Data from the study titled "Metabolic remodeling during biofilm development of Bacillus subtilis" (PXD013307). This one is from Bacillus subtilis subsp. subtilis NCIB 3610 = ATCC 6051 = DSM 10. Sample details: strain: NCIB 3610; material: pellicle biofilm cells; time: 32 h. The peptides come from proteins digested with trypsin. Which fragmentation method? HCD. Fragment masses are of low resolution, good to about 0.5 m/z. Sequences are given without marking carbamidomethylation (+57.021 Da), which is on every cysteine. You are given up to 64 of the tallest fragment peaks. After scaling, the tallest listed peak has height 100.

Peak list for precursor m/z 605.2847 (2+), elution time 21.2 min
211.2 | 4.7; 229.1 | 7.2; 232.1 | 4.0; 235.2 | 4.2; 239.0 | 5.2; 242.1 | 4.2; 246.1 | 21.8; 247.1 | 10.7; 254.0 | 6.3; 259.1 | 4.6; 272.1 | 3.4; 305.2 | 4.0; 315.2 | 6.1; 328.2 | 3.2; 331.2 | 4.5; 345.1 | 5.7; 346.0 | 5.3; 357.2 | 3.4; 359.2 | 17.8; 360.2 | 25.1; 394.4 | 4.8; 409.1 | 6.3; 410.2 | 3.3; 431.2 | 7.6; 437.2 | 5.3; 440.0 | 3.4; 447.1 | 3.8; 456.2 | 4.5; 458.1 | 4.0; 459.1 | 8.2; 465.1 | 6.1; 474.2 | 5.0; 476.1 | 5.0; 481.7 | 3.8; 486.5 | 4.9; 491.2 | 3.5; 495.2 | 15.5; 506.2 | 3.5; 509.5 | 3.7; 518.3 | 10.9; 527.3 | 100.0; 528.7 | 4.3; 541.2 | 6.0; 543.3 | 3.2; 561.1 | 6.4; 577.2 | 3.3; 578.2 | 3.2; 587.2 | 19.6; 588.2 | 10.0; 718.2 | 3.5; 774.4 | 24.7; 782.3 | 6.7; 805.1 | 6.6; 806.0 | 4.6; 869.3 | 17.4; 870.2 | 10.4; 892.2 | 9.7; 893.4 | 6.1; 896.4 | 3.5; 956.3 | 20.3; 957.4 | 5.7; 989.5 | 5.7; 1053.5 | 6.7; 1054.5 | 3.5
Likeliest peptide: GVPSSGM(+15.99)ICSAK (prob. 99%)
Mods: oxidation on M7; Chemical formula: C48H84N14O18S2; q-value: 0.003; Protein match: Putative tRNA-binding protein YtpR (ytpR, O34943); Protein's organism: Bacillus subtilis; Stretches of unproven order: G1-V2, G6-I8, S10-K12
Peak labels: 254.0 is b3; 305.2 is y3; 447.1 is y4-H2O; 465.1 is y4; 518.3 is y10-H2O^2; 527.3 is y10^2; 561.1 is y5-NH3; 782.3 is y7; 869.3 is y8; 870.2 is y8+i; 956.3 is y9; 957.4 is y9+i